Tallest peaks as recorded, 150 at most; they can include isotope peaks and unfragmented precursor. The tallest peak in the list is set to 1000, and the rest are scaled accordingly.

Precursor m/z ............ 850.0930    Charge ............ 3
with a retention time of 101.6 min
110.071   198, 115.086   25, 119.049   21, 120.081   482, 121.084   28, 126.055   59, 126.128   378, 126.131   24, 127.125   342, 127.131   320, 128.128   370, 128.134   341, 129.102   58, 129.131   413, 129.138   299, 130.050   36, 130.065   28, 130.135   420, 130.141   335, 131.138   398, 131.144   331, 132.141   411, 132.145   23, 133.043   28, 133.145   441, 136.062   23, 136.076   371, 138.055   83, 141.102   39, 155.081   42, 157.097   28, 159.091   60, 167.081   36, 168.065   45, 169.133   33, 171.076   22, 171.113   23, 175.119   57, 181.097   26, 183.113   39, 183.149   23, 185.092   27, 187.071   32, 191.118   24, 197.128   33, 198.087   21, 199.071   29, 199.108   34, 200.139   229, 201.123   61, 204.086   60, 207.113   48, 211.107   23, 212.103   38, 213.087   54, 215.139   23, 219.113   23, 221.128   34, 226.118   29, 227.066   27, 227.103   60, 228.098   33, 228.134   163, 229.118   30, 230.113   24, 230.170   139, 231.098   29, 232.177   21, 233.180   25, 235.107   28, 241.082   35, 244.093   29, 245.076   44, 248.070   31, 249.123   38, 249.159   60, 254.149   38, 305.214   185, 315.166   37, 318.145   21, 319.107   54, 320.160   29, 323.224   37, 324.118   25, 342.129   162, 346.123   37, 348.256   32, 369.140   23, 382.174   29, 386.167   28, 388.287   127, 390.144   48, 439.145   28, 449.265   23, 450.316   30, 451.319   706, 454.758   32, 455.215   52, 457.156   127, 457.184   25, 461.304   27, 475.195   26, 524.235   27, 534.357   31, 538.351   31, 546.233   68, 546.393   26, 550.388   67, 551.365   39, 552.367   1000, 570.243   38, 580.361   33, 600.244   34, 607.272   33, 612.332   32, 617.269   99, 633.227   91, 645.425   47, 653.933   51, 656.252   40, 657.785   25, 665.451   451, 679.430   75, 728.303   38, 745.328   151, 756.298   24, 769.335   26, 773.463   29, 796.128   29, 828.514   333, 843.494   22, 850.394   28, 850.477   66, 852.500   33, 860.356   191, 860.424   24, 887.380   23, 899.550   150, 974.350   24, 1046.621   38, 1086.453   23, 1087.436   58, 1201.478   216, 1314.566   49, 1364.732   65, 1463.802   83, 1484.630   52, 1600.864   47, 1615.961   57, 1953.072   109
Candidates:
#1 NISC(+57.02)AAQDPEDLSTFAYITK(+304.21): very strong
Mods: carbamidomethylation on C4 and a TMTpro tag on K20 | Mass error: +3.3 ppm | Explained intensity: 77% | Measured neutral mass: 2547.257 Da
Fragment assignments: 120.08 -> F immonium, 121.08 -> F immonium iso1, 126.13 -> reporter, 126.13 -> reporter, 127.13 -> reporter, 127.13 -> reporter, 128.13 -> reporter, 128.13 -> reporter, 129.13 -> reporter, 129.14 -> reporter, 130.14 -> reporter, 130.14 -> reporter, 131.14 -> reporter, 131.14 -> reporter, 132.14 -> reporter, 132.15 -> reporter, 133.04 -> C(cam) immonium, 133.15 -> reporter, 136.08 -> Y immonium, 183.11 -> internal IS-H2O, 185.09 -> internal DP-CO, 191.12 -> internal FA-CO, 197.13 -> internal IT-H2O, 199.11 -> internal PE-CO, 200.14 -> a2, 201.12 -> internal IS, 207.11 -> internal AY-CO, 211.11 -> b2-NH3, 213.09 -> internal DP, 215.14 -> internal IT, 219.11 -> internal FA, 221.13 -> internal TF-CO, 227.07 -> internal ED-H2O, 227.10 -> internal PE, 228.13 -> b2, 229.12 -> internal DL, 235.11 -> internal AY, 244.09 -> internal QD, 245.08 -> internal ED, 248.07 -> internal SC(+57.02), 249.12 -> internal TF, 305.21 -> whole tag, 315.17 -> b3, 319.11 -> internal SC(+57.02)A, 320.16 -> internal TFA, 324.12 -> internal DPE-H2O, 342.13 -> internal DPE, 382.17 -> internal FAY, 386.17 -> internal AAQD, 390.14 -> internal SC(+57.02)AA, 451.32 -> y1, 455.22 -> internal PEDL, 457.16 -> internal DPED, 457.18 -> b4-H2O, 475.20 -> b4, 534.36 -> y2-H2O, 546.23 -> b5, 552.37 -> y2, 600.24 -> b6-NH3, 617.27 -> b6, 665.45 -> y3, 728.30 -> b7-NH3, 745.33 -> b7, 828.51 -> y4, 860.36 -> b8, 899.55 -> y5, 1046.62 -> y6, 1086.45 -> b10, 1201.48 -> b11, 1314.57 -> b12, 1484.63 -> b14-H2O

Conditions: Source organism: Rattus norvegicus. The sample: material: hippocampus; time: young adult (8 weeks old at start); extract: phosphopeptide enrichment; tmt mix: ethanol gavage and water gavage rats; fraction: 3. Protease used: trypsin. Mass spectrometer: Q Exactive HF.